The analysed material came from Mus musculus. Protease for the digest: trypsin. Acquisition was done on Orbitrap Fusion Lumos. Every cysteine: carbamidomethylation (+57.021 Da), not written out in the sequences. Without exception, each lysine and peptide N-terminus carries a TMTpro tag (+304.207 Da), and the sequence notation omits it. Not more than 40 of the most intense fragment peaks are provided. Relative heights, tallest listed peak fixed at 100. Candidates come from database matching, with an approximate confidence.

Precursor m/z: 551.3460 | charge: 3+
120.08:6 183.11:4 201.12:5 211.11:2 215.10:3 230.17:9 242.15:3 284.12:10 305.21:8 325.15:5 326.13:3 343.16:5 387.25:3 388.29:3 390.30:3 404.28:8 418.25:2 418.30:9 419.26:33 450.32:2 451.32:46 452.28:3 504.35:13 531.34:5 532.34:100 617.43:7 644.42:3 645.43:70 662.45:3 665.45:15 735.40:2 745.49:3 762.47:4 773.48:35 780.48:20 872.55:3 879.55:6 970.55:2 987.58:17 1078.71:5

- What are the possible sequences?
  NLLQVDLTK
Conf.: very strong, 99%

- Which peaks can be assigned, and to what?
  451.32,y1
665.45,y3
780.48,y4
879.55,y5
419.26,b1
532.34,b2
645.43,b3
773.48,b4
872.55,b5
987.58,b6
762.47,y4-H2O
970.55,b6-NH3
504.35,a2
617.43,a3
745.49,a4
215.10,internal VD
242.15,internal LQ
343.16,internal QVD
305.21,whole tag